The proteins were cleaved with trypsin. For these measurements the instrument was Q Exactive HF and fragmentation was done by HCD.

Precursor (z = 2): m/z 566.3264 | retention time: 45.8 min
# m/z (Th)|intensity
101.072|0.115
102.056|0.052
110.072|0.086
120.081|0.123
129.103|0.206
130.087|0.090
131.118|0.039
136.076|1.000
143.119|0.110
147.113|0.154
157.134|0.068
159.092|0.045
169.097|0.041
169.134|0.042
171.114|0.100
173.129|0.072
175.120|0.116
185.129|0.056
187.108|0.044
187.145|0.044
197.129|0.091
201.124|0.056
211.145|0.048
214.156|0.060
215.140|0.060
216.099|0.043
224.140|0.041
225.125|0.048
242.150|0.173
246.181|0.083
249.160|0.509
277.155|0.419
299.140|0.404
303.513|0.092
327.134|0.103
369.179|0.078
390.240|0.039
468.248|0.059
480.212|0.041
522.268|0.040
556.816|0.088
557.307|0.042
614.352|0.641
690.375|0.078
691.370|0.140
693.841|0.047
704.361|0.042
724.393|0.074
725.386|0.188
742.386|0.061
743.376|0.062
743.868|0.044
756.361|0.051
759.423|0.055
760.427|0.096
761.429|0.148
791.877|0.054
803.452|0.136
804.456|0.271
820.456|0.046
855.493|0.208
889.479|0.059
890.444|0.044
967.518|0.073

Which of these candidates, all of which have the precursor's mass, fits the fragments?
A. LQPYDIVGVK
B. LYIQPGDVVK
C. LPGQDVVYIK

LYIQPGDVVK, choice B. b and y ions matched in the spectrum: 3 for A, 6 for B and 2 for C.

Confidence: firm, 99%
Fragment ions: 136.08 -> immonium Y, 614.35 -> y6, 249.16 -> a2, 277.16 -> b2, 855.49 -> y8, 129.10 -> y1-H2O, 725.39 -> y7-NH3, 242.15 -> IQ internal, 147.11 -> y1, 101.07 -> immonium Q, 130.09 -> y1-NH3, 246.18 -> y2, 369.18 -> PGDV internal, 724.39 -> y7-H2O, 967.52 -> b9-H2O, 214.16 -> IQ-CO internal, 468.25 -> PGDVV internal, 390.24 -> b3